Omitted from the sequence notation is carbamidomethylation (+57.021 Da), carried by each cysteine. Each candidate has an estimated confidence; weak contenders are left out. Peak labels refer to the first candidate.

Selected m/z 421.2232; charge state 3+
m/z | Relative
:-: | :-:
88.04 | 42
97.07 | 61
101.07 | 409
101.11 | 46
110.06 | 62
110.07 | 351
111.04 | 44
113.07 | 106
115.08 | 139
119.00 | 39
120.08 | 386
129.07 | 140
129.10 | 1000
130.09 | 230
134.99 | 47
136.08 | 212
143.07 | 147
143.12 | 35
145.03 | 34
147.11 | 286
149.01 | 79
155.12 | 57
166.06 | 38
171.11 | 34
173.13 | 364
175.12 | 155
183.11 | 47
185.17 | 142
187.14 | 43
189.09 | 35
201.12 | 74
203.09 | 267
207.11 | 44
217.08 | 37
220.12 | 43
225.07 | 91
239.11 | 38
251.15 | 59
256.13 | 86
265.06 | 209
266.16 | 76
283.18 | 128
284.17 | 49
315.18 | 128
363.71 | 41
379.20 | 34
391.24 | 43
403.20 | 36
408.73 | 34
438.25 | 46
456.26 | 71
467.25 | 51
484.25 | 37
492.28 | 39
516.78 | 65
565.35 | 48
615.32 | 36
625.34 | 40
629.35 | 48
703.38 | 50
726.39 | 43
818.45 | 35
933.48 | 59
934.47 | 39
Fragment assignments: 88.04 (Imm-D) | 101.07 (a2) | 101.11 (Imm-K) | 110.07 (Imm-H) | 120.08 (Imm-F) | 129.07 (b2) | 129.10 (y1-H2O) | 130.09 (y1-NH3) | 147.11 (y1) | 220.12 (y4-NH3++) | 266.16 (y2-H2O) | 284.17 (y2) | 438.25 (y4-H2O) | 456.26 (y4) | 467.25 (y8++) | 516.78 (y9++) | 818.45 (y7) | 933.48 (y8)
Shortlist:
1. GATVDSFKATHK (confident)
Modified residues: none; Theoretical neutral mass: 1260.6463 Da; Error: +1.2 ppm; Matched intensity: 48%; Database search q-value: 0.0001; Source protein: Hemerythrin-like domain-containing protein (KsCSTR_33310, Q1Q4G9); Residues: 2-13; Species: Kuenenia stuttgartiensis; Residues whose order the peaks leave open: G1-A2, S6-K8, A9-T10

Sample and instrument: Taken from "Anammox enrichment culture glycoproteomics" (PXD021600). Species in the dataset: Candidatus Kuenenia stuttgartensis and Candidatus Brocadia sapporoensis. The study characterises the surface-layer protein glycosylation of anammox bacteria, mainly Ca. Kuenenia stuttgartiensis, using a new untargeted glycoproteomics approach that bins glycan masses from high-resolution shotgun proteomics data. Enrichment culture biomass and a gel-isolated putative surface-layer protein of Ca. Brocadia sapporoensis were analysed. Sample details: material: enrichment culture biomass. Digestion was done with trypsin. The peptide ions were fragmented by HCD; the mass spectrometer was Q Exactive.